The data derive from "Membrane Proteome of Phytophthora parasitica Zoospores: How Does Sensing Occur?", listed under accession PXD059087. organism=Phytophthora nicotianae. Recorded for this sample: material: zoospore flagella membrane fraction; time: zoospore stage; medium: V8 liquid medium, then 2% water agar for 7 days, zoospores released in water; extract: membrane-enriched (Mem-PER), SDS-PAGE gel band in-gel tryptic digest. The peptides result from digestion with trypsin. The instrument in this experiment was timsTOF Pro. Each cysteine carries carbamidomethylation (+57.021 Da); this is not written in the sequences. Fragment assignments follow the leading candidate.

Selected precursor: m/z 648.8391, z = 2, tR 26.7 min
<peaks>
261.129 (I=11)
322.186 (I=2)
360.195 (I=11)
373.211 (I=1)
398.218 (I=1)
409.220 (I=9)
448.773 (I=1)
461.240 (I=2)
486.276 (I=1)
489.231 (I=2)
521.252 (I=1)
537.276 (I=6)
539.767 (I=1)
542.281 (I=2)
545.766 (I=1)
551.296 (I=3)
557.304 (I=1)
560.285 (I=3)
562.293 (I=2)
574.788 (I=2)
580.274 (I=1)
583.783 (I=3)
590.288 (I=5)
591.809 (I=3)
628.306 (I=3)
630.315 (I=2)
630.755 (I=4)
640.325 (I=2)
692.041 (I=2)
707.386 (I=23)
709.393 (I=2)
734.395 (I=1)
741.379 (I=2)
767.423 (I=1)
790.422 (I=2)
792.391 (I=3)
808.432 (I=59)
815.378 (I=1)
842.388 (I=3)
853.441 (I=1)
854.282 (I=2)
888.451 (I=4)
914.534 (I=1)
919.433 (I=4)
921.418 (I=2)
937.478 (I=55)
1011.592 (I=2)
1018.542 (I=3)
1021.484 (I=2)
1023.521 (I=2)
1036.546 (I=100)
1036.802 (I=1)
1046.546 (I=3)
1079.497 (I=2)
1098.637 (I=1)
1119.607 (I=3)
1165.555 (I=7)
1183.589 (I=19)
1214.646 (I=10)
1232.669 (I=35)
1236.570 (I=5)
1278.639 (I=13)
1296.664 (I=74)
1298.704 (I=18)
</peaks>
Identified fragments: 322.186 y2, 409.220 y3, 537.276 y4, 707.386 y6, 808.432 y7, 937.478 y8, 1036.546 y9, 1183.589 y10, 261.129 b2, 360.195 b3, 489.231 b4, 590.288 b5, 888.451 b8, 790.422 y7-H2O, 1018.542 y9-H2O, 1165.555 y10-H2O, 583.783 y10-NH3^2+, 461.240 a4, 562.293 a5, 640.325 precursor-NH3^2+, 1296.664 precursor
Likeliest peptide: LM(+15.99)VETGLQSFR
Probability: 99%
PTMs: oxidation on M2
Chemical formula: C56H93N15O18S
Precursor error: +7.1 ppm
Bond coverage: 8 of 10
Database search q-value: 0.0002
Precursor neutral mass: 1295.664 Da
Residues whose order the peaks leave open: G6-L7, F10-R11